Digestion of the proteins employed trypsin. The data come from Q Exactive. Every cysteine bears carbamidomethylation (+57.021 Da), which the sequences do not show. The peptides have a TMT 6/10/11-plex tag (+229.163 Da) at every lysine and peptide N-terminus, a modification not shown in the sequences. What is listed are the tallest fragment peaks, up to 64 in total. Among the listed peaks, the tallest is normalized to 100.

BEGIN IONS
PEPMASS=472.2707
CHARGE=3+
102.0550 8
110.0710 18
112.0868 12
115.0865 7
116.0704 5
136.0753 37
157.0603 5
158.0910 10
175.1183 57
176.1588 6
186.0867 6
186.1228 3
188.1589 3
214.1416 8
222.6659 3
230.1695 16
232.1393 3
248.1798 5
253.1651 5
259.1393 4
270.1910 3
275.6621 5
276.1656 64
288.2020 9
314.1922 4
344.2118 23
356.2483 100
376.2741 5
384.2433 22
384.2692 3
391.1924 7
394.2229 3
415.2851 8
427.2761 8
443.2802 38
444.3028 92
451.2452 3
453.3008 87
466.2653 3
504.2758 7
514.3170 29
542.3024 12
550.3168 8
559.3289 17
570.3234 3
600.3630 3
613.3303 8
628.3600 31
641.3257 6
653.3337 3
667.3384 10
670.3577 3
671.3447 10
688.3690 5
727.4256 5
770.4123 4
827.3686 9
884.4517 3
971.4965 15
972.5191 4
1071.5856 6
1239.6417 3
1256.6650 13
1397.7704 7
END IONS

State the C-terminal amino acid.
Arginine, symbol R.

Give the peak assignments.
* 444.30 = y3+
* 175.12 = y1+
* 443.28 = b2+
* 628.36 = b4+
* 514.32 = b3+
* 344.21 = b1+
* 559.33 = y4+
* 230.17 = cleaved tag
* 971.50 = b7+
* 542.30 = y4-NH3+
* 112.09 = imm R-NH3
* 671.34 = y5-NH3+
* 158.09 = y1-NH3+
* 214.14 = y3-NH3++
* 102.06 = imm E
* 427.28 = y3-NH3+
* 415.29 = a2+
* 186.09 = int(AN)
* 1071.59 = y9+
* 727.43 = b5+
* 688.37 = y5+
* 314.19 = y2-NH3+
* 972.52 = y8+
* 770.41 = y6-NH3+
* 884.45 = y7-NH3+
* 394.22 = y6++
* 466.27 = precursor-H2O+++
* 270.19 = int(LR)
* 600.36 = a4+
* 451.25 = y7++
* 670.36 = y5-H2O+

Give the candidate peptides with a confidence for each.
- NVANVEDLRR (prob. 0.99)

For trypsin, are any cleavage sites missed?
missed=1; after R9.